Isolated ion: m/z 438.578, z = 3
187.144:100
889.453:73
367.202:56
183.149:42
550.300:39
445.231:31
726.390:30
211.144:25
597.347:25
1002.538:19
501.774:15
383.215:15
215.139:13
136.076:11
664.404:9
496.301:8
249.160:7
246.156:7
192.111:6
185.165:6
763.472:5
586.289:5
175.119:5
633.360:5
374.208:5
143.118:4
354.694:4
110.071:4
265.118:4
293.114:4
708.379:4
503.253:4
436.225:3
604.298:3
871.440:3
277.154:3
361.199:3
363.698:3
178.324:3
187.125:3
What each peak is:
y1	175.119
y2	246.156
y3	383.215
y3^2+	192.111
y4	496.301
y5	597.347
y6	726.390
y6^2+	363.698
y7	889.453
y7^2+	445.231
y8	1002.538
y8^2+	501.774
y9^2+	550.300
y9^3+	367.202
b2	215.139
y6-18	708.379
y6-18^2+	354.694
y7-18	871.440
y7-18^2+	436.225
a2	187.144
int. LP-28	183.149
int. LP	211.144
int. LY-28	249.160
int. YE-28	265.118
int. LY	277.154
int. YE	293.114
int. PLY	374.208
int. PLYE	503.253
int. PLYET	604.298
imm(H)	110.071
imm(Y)	136.076
Assignment: TLPLYETIHAR
ID confidence: 99%
Modifications: none | Matched intensity: 93% | Bonds covered: 9 of 10 | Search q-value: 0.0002

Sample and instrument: Species listed for the study: Yarrowia lipolytica and Rhodotorula toruloides. Digest: trypsin. For these spectra the fragmentation method was HCD.